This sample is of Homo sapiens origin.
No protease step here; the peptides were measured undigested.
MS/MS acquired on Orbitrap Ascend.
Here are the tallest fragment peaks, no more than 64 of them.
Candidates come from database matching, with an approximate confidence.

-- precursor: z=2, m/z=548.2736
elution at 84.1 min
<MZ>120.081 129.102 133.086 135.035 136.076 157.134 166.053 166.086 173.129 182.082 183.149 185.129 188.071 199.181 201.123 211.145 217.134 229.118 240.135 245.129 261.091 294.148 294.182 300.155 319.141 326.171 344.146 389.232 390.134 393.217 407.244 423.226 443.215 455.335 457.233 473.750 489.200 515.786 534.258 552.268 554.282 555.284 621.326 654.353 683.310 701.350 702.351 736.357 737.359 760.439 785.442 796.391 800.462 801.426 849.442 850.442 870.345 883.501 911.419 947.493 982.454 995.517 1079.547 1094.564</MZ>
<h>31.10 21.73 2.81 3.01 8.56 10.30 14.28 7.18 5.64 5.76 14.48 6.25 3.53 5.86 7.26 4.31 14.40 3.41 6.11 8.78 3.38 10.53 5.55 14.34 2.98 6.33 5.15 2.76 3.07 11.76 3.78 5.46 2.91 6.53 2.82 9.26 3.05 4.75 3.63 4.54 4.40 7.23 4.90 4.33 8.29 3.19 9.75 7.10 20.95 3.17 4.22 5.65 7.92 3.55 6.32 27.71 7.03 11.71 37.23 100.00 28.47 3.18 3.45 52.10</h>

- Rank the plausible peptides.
  IADLMEEKF
Confidence: 99%

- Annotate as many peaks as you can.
  166.086 y1, 294.182 y2, 423.226 y3, 552.268 y4, 683.310 y5, 796.391 y6, 911.419 y7, 982.454 y8, 185.129 b2, 300.155 b3, 534.258 y4-H2O, 157.134 a2, 390.134 int(MEE), 489.200 int(DLME), 120.081 imm. F
Probably mixed in: FPLDLDVKM[Oxidation] [z=2] - 166.053 y1, 245.129 b2, 294.148 y2, 393.217 y3, 621.326 y5, 701.350 b6, 736.357 y6, 849.442 y7